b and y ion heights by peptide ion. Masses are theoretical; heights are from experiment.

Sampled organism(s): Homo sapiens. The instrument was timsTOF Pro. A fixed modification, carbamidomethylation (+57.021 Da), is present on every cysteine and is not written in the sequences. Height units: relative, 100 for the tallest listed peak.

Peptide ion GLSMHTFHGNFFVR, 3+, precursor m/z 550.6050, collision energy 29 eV
258.145|45 = b3
274.187|11 = y2
421.256|5 = y3
438.727|28 = y7^2
456.213|24 = b8^2
512.262|42 = y8^2
526.244|5 = b5
541.745|16 = b10^2
562.785|19 = y9^2
568.324|40 = y4
627.292|22 = b6
631.315|32 = y10^2
682.367|11 = y5
688.814|7 = b12^2
696.835|13 = y11^2
739.389|73 = y6
740.351|100 = y12^2
774.360|29 = b7
876.448|26 = y7
1023.516|24 = y8
1124.564|21 = y9

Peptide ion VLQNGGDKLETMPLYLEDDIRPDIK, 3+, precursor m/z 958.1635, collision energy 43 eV
213.160|64 = b2
260.197|54 = y2
341.218|38 = b3
455.261|20 = b4
472.277|46 = y4
512.283|31 = b5
527.780|24 = b10^2
550.783|41 = y9^2
569.304|21 = b6
578.304|100 = b11^2
607.325|45 = y10^2
628.378|62 = y5
643.824|60 = b12^2
684.331|18 = b7
688.856|46 = y11^2
692.350|21 = b13^2
741.462|28 = y6
748.893|38 = b14^2
793.925|60 = y13^2
812.426|41 = b8
830.424|38 = b15^2
856.489|8 = y7
859.445|36 = y14^2
909.969|51 = y15^2
925.510|18 = b9
951.487|32 = b17^2
971.516|52 = y8
1031.032|37 = y17^2
1054.553|41 = b10
1100.558|37 = y9
1152.593|21 = y19^2
1155.600|10 = b11
1181.104|42 = y20^2
1201.107|34 = b21^2
1209.615|18 = y21^2
1213.642|39 = y10
1286.641|29 = b12
1307.147|88 = b23^2
1376.706|21 = y11
1586.842|18 = y13

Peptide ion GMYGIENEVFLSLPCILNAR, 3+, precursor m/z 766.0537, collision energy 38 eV
352.133|10 = b3
360.199|41 = y3
422.229|100 = y7^2
473.283|70 = y4
522.238|60 = b5
586.367|26 = y5
651.281|8 = b6
746.398|52 = y6
765.324|68 = b7
843.451|69 = y7
894.366|40 = b8
956.535|17 = y8
993.435|25 = b9
1043.567|38 = y9
1140.503|37 = b10
1156.651|55 = y10

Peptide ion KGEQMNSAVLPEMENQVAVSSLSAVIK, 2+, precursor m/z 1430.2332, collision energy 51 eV
359.265|56 = y3
517.334|24 = y5
775.340|54 = b7
804.483|100 = y8
846.377|27 = b8
945.446|49 = b9
974.588|54 = y10
1058.530|29 = b10

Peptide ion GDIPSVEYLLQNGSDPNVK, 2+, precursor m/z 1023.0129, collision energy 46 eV
286.140|52 = b3
569.293|46 = b6
830.400|45 = y8
958.459|56 = y9
974.483|100 = b9
1347.690|50 = y12

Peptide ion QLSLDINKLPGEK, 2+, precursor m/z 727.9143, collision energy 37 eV
242.150|27 = b2
276.155|16 = y2
329.182|18 = b3
333.177|51 = y3
430.230|100 = y4
543.314|22 = y5
557.293|14 = b5
670.377|30 = b6
671.409|19 = y6
785.452|29 = y7
898.536|30 = y8
912.515|39 = b8
1013.563|33 = y9
1025.599|10 = b9
1126.647|25 = y10
1213.679|11 = y11

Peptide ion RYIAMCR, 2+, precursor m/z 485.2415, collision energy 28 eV
335.150|17 = y2
433.256|7 = b3
466.190|8 = y3
504.293|100 = b4
537.227|64 = y4
635.333|51 = b5
650.311|63 = y5
795.364|15 = b6
813.375|72 = y6

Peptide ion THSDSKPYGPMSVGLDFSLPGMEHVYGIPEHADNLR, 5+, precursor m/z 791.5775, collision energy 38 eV
239.114|24 = b2
288.203|10 = y2
326.146|19 = b3
363.188|46 = y6^2
402.246|35 = y3
427.709|11 = y7^2
441.173|29 = b4
458.712|12 = b8^2
476.236|42 = y8^2
487.222|8 = b9^2
517.273|13 = y4
528.205|7 = b5
532.778|9 = y9^2
535.749|24 = b10^2
561.289|1 = y10^2
588.310|32 = y5
601.269|15 = b11^2
642.820|23 = y11^2
644.785|35 = b12^2
656.300|23 = b6
692.354|13 = y12^2
694.319|21 = b13^2
722.830|33 = b14^2
725.369|36 = y6
753.353|3 = b7
760.884|20 = y13^2
779.372|22 = b15^2
825.405|12 = y14^2
836.885|62 = b16^2
854.411|14 = y7
890.925|16 = y15^2
910.420|9 = b17^2
916.416|9 = b8
919.436|24 = y16^2
951.464|69 = y8
953.936|22 = b18^2
967.963|100 = y17^2
973.437|16 = b9
1010.478|7 = b19^2
1024.505|11 = y18^2
1064.548|7 = y9
1068.021|15 = y19^2
1070.490|2 = b10
1087.515|1 = b21^2
1121.570|21 = y10
1141.555|10 = y20^2
1199.068|18 = y21^2
1201.531|5 = b11
1217.556|9 = b23^2
1255.610|3 = y22^2
1284.121|3 = y23^2
1284.633|21 = y11
1286.086|6 = b24^2
1288.563|8 = b12
1333.655|8 = y24^2
1383.702|4 = y12
1387.631|2 = b13
1417.152|2 = b26^2
1444.653|8 = b14
1649.803|2 = y14
1672.764|6 = b16

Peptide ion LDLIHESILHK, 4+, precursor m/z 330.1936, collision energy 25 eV
284.172|80 = y2
296.676|11 = b5^2
397.256|27 = y3
432.240|30 = y7^2
461.256|58 = b8^2
510.340|30 = y4
597.372|100 = y5
726.414|25 = y6
863.473|30 = y7